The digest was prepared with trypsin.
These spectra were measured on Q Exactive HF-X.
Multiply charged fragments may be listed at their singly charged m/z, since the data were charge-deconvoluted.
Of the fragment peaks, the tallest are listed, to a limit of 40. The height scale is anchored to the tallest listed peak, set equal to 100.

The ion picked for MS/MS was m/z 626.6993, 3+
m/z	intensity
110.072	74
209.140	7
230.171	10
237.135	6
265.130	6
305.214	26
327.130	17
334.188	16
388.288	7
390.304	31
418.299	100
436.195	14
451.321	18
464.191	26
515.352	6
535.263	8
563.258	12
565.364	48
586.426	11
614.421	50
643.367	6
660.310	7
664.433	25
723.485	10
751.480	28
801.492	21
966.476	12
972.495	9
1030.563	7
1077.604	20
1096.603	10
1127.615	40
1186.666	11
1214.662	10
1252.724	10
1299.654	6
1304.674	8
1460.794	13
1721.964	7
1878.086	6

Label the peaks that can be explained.
y1: 451.321
y2: 565.364
y3: 664.433
y4: 801.492
y6: 1030.563
y7: 1127.615
y10: 1460.794
b1: 418.299
b2: 515.352
b3: 614.421
b4: 751.480
b7: 1077.604
b8: 1214.662
a1: 390.304
a3: 586.426
a4: 723.485
a8: 1186.666
parent: 1878.086
int(VH-CO): 209.140
int(VH): 237.135
int(PND): 327.130
int(PVH): 334.188
int(HPND): 464.191
int(PNDHV): 563.258
int(PVHPND): 660.310
immonium H: 110.072
whole tag: 305.214

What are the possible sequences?
[TMTpro]-IPVHPNDHVNK[TMTpro]
Confidence in the match: very strong
Other possibilities: none found

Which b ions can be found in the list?
b1, b2, b3, b4, b7 and b8.

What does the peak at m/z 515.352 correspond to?
That's b2 at m/z 515.352, in other words the first 2 residues (IP), charge 1+.

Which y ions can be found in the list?
y1, y2, y3, y4, y6, y7 and y10.

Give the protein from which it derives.
Fumarate hydratase, mitochondrial (FH, P07954), residues 173 to 183.